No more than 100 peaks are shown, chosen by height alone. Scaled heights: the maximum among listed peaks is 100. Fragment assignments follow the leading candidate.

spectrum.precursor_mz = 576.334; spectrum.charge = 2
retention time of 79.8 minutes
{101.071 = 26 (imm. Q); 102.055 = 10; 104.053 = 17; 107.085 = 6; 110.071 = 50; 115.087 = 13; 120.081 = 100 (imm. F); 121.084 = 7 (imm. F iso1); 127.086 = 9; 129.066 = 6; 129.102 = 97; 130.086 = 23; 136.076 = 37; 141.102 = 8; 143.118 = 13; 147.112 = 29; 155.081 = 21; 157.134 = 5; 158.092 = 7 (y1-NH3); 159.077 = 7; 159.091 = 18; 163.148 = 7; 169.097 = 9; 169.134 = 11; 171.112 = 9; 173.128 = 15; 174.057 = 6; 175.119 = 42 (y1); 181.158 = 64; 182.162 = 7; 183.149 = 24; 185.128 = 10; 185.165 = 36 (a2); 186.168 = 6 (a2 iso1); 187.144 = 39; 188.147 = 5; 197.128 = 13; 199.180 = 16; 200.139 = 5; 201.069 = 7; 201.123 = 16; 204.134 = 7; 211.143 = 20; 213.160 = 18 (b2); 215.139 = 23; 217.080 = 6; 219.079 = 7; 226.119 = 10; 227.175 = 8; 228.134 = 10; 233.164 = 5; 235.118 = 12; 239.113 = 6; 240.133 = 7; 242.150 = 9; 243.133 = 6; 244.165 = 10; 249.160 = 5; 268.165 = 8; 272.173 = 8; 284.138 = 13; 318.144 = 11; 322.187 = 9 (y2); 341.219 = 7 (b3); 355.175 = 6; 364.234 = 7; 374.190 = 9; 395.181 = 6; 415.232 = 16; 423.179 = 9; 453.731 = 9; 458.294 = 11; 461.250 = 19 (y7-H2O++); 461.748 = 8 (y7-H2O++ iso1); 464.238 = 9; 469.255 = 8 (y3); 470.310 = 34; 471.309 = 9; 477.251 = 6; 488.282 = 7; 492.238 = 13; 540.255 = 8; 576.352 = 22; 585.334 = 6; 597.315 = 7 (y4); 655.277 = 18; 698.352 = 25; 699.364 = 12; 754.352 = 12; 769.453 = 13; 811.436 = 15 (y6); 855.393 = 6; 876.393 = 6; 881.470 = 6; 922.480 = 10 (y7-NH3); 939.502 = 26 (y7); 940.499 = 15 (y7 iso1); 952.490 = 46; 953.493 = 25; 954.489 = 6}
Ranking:
#1 LVQITQFFR (secure)
Theoretical neutral mass: 1150.6499 Da
Intensity explained: 24%
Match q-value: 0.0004
Protein's organism: Homo sapiens
Neutral mass: 1150.653 Da

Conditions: Species sampled: Homo sapiens. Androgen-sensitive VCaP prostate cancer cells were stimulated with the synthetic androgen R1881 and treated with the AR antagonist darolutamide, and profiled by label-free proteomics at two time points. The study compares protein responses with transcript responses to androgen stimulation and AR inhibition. VCaP cells lysed in 5% SDS, trypsin digestion (S-trap), high-pH reverse phase fractionation into 6 fractions, 2 h nanoLC-MS/MS on Q Exactive Plus, label-free quantification with MaxQuant. Peptides were produced with trypsin as the protease. For these measurements the instrument was Q Exactive Plus and fragmentation was done by HCD.